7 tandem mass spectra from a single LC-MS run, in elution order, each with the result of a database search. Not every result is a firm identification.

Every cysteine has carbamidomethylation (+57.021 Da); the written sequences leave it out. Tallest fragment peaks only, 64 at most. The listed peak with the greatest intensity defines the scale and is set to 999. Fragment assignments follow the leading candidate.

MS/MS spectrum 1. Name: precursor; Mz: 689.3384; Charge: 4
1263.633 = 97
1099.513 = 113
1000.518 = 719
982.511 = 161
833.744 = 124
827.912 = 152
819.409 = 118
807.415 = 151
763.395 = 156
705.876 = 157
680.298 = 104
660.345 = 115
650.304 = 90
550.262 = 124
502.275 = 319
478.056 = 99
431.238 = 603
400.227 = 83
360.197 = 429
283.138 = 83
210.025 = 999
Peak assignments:
y4: 360.20
y5: 431.24
y6: 502.28
b10(2+): 550.26
y8: 660.35
y17(2+): 705.88
y18(2+): 763.40
b8: 807.42
y19-NH3(2+): 819.41
y19(2+): 827.91
y12-H2O: 982.51
y12: 1000.52
b10: 1099.51
Candidates:
1. GPTPRPSNYEEDGGPAKPTAAGTAAGAGR picked at isotope +1 - 90%
Modifications: none; Bonds covered: 9 of 28

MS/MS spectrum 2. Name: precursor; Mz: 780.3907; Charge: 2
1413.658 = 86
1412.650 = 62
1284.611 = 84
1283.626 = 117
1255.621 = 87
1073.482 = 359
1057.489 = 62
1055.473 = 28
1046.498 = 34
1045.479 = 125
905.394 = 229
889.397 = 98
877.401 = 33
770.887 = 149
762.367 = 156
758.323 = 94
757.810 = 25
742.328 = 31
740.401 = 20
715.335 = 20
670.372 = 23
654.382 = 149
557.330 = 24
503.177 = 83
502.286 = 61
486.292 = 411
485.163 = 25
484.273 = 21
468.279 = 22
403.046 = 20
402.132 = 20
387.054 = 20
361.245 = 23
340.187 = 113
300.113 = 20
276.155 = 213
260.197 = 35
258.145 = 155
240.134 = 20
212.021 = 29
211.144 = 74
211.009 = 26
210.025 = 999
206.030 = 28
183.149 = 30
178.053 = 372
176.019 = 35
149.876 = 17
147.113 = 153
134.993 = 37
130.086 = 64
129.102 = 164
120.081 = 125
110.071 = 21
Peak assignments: -
Candidates: unidentified

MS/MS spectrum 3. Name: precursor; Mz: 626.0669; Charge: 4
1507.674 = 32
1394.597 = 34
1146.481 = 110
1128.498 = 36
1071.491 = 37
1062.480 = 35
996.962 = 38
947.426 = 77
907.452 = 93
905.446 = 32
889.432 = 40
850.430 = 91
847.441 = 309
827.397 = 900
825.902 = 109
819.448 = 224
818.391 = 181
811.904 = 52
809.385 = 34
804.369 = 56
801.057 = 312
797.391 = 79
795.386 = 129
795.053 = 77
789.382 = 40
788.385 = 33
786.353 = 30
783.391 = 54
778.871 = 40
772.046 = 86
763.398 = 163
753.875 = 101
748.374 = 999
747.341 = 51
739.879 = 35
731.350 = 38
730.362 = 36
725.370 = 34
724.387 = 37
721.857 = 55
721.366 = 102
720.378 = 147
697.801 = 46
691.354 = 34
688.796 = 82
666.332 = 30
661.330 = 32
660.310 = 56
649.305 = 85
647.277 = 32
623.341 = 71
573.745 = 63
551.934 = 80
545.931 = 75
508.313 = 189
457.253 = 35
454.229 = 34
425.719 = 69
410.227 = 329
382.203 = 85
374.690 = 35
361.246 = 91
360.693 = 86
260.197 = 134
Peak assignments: -
Candidates: unassigned

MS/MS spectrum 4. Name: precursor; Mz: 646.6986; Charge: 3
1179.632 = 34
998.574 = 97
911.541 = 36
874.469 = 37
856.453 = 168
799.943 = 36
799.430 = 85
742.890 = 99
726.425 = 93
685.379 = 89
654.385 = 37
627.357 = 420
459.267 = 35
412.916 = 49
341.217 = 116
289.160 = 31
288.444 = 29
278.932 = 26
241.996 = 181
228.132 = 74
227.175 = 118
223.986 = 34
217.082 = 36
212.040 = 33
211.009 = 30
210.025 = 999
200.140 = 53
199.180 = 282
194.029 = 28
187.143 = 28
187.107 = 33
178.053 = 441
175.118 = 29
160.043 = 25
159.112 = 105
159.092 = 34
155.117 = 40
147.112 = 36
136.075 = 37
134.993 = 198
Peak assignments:
y1: 175.12
a2: 199.18
b2: 227.18
internal-AVG: 228.13
y3: 289.16
b3: 341.22
y5: 459.27
y7: 627.36
y15(2+): 685.38
y8: 726.43
y16(2+): 742.89
y17(2+): 799.43
y18(2+): 856.45
y10: 911.54
y11: 998.57
Candidates:
1. ILNLN(+0.98)GNSLSGKVPAAVGGR - 98%
Modifications: deamidation on N5; Bonds covered: 11 of 19

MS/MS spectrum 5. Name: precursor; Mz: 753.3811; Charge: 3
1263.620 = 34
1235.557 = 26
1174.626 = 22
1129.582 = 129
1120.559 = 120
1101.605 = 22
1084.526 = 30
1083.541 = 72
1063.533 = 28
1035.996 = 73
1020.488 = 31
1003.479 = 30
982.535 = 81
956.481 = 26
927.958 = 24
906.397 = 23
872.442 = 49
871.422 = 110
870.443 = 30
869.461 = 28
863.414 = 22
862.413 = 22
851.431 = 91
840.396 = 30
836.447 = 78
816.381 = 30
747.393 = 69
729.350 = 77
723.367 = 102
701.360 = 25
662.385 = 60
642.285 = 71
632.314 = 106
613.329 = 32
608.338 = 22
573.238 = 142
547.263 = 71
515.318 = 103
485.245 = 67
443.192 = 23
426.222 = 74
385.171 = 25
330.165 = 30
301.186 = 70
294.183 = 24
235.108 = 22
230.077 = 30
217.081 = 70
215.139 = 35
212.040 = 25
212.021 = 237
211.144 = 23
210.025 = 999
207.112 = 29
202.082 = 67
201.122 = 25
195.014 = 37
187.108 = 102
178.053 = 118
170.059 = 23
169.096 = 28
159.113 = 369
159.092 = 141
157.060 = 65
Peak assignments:
a2: 207.11
b2: 235.11
y5-H2O: 485.25
y7: 729.35
y8: 816.38
y11: 1083.54
Candidates:
1. SFIKEKYFMPGLSPEDAAAR picked at isotope +1 - 50%
2. another sequence or form - 50%

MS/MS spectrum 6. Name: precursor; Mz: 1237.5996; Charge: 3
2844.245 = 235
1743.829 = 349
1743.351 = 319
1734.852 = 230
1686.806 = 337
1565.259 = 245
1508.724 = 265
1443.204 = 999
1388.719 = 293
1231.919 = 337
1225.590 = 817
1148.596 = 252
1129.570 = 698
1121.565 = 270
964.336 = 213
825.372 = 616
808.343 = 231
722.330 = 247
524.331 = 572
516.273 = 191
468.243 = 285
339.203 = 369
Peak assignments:
b3: 339.20
b4: 468.24
y4: 524.33
b7-NH3: 808.34
b7: 825.37
b10: 1148.60
y11: 1388.72
y24(2+): 1443.20
Candidates:
1. PQLENNEPLLINEEEEEETAYDETEKVHIVR picked at isotope +1 - 60%
2. another sequence or form - 40%

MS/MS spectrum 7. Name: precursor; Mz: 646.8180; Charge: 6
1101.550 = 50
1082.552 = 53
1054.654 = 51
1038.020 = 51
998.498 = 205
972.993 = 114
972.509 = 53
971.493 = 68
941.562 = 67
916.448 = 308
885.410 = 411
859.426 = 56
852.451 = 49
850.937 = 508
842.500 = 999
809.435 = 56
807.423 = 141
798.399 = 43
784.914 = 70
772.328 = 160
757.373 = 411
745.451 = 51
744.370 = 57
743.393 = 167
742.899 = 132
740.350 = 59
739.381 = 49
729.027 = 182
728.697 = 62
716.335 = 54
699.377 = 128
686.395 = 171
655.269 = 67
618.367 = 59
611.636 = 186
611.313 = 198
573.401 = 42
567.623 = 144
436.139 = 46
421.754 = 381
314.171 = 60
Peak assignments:
b3: 314.17
y15(3+): 567.62
y16(3+): 611.31
y5: 618.37
y12(2+): 699.38
b7-NH3: 740.35
y13(2+): 742.90
b7: 757.37
y14-H2O(2+): 798.40
y14(2+): 807.42
y15(2+): 850.94
b8-H2O: 852.45
y16(2+): 916.45
y8: 971.49
y17(2+): 972.99
b9: 998.50
y9-NH3: 1082.55
y19(2+): 1101.55
Candidates:
1. IAELSNEIQEAQNTMQELMSESGQLKESHSVKER picked at isotope +2 - 85%
2. another sequence or form - 15%
Modifications: none; Bonds covered: 12 of 33

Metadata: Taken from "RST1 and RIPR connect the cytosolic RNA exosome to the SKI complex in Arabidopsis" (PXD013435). The sample derives from Arabidopsis thaliana. Conditions of this sample: strain: Col-0; material: flower buds. Cleavage enzyme: trypsin. Instrument | Q Exactive.